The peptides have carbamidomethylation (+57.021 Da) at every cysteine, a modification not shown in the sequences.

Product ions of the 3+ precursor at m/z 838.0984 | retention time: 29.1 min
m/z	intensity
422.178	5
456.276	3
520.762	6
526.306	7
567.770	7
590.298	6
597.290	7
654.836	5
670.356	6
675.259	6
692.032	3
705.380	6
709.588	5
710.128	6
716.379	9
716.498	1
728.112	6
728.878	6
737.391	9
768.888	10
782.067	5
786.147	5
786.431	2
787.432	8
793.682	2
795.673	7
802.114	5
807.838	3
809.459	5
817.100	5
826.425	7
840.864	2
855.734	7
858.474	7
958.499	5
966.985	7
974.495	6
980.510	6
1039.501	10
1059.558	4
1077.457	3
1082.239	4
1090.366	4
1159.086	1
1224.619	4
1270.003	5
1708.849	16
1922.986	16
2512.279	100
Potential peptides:
1. VVSHAAHAHEPGLFTTAPVPAM(+15.99)QK, probability 90%
Molecular formula: C112H174N32O32S
Monoisotopic mass: 2511.2693 Da
Mass error: +1.6 ppm
Share of listed intensity explained: 52%
Backbone bonds with an ion: 7 of 23
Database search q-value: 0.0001
Protein: Acetyl-CoA acetyltransferase (CCNA_00938, A0A0H3C4Z7)
Protein positions: 278-301
Matched peaks: 590.30 = y5, 597.29 = b12^2, 728.88 = y14-NH3^2, 737.39 = y14^2, 768.89 = b15-H2O^2, 786.43 = y7, 958.50 = y9, 974.50 = y18^2, 1039.50 = b10, 1059.56 = y10, 1708.85 = b17-H2O, 1922.99 = b19, 2512.28 = parent

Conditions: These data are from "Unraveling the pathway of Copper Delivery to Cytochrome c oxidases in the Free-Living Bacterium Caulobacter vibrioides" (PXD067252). Organism of origin: Caulobacter vibrioides NA1000. Conditions of this sample: strain: NA1000; material: whole cells. The proteins underwent trypsin digestion. What were the spectra measured on? timsTOF Pro.